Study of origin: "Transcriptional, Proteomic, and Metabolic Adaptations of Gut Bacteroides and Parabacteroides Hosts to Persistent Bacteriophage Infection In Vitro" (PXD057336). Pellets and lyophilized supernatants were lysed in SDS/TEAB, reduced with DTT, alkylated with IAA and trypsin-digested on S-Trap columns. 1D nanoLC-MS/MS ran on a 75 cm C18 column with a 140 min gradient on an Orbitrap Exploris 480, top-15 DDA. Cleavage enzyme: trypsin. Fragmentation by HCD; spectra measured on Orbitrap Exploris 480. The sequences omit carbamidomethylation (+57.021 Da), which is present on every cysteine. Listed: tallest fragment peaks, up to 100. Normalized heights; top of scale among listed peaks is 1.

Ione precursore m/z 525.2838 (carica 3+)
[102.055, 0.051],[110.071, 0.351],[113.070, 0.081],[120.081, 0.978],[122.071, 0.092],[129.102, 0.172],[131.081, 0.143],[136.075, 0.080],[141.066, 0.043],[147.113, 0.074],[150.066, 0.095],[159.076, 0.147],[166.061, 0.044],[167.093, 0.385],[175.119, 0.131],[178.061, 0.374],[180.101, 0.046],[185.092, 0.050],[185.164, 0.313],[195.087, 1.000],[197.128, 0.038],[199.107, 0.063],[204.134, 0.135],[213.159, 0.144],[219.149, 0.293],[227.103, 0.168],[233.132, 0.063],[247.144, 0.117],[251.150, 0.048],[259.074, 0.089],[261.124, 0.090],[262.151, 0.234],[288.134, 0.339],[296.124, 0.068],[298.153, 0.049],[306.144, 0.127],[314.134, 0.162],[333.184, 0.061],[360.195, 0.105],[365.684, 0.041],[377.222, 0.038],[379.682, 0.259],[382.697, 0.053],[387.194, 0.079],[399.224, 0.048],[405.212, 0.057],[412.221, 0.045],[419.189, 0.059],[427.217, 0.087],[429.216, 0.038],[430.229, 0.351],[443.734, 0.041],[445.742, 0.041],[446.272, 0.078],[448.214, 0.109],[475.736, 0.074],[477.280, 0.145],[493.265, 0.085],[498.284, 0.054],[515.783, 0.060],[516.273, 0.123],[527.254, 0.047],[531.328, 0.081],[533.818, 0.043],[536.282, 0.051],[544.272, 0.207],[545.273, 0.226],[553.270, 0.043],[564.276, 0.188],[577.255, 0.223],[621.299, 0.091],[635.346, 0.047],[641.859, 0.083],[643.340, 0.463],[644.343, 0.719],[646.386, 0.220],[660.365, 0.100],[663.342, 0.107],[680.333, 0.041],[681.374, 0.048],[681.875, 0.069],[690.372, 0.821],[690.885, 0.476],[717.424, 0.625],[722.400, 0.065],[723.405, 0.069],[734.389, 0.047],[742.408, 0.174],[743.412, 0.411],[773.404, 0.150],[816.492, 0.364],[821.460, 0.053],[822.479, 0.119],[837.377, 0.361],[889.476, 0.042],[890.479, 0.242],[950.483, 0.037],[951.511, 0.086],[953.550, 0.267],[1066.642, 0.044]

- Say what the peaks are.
  175.119	y_1 +R
262.151	y_2 +S
333.184	y_3 +A
446.272	y_4 +I
646.386	y_6 +SI
717.424	y_7 +A
816.492	y_8 +V
953.550	y_9 +H
477.280	y_9^2
1066.642	y_10 +I
533.818	y_10^2
641.859	y_12^2 +SE
195.087	b_2 +GH
621.299	b_6
379.682	b_7^2 +H
429.216	b_8^2 +V
681.374	y_13-H2O^2
681.875	y_13-NH3^2
167.093	a_2
296.124	int(PSE-H2O)
314.134	int(PSE)
427.217	int(PSEI)
564.276	int(PSEIH)
663.342	int(PSEIHV)
102.055	immonium E
110.071	immonium H

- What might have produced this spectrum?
  #1 GHPSEIHVASIIASR	confident
Probably co-isolated: GTFVVNPEGK (2+), giving y_1 147.113, b_2 159.076, y_2 204.134, b_3 306.144, b_4 405.212, y_4 430.229, y_5 544.272, y_6 643.340, y_7 742.408, y_8 889.476